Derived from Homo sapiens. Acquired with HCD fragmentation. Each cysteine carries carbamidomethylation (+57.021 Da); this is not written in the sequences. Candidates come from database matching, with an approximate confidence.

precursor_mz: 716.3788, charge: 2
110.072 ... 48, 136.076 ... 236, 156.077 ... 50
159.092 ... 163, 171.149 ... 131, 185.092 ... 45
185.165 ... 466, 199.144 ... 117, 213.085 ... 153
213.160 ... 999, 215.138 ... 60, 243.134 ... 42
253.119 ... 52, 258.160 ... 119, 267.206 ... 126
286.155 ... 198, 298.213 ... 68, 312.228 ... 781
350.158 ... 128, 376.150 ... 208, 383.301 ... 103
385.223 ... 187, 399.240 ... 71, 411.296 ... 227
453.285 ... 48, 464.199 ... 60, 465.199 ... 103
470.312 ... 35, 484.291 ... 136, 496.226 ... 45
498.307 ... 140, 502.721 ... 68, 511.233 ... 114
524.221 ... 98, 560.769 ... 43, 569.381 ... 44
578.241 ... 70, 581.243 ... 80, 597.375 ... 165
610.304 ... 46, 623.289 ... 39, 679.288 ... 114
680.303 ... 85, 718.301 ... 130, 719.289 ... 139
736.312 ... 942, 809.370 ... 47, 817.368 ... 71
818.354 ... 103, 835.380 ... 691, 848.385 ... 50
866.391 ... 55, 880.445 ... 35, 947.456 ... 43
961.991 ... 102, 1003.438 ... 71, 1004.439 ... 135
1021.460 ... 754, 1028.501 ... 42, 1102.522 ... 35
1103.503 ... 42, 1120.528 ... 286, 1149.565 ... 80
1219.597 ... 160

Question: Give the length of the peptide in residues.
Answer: Peptide length = 13 residues.

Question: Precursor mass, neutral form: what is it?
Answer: Multiplying (m/z − 1.00728) by 2 gives a neutral mass of 1430.743 Da.

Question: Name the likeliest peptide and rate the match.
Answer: {"IVVVWVGTNNHGH": "high"}

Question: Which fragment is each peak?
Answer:
immonium H 110.072
y1 156.077
immonium W 159.092
int. VV-CO 171.149
a2 185.165
int. VV 199.144
b2 213.160
int. VW-CO 258.160
int. VW 286.155
int. VVV 298.213
b3 312.228
y3 350.158
a4 383.301
int. VVW 385.223
b4 411.296
y4 464.199
int. VVVW 484.291
y9-NH3^2 502.721
y9^2 511.233
y10^2 560.769
a5 569.381
y5 578.241
b5 597.375
y11^2 610.304
y6 679.288
y7-H2O 718.301
y7-NH3 719.289
y7 736.312
y8-H2O 817.368
y8-NH3 818.354
y8 835.380
y9-NH3 1004.439
y9 1021.460
y10-H2O 1102.522
y10-NH3 1103.503
y10 1120.528
y11 1219.597

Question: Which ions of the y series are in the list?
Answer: y1, y3, y4, y5, y6, y7, y8, y9, y10 and y11.

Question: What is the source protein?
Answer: Platelet-activating factor acetylhydrolase IB subunit alpha1 (PAFAH1B3, Q15102), residues 96 to 108.

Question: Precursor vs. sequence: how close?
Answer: Error +0.8 ppm vs. calculated m/z 716.3782.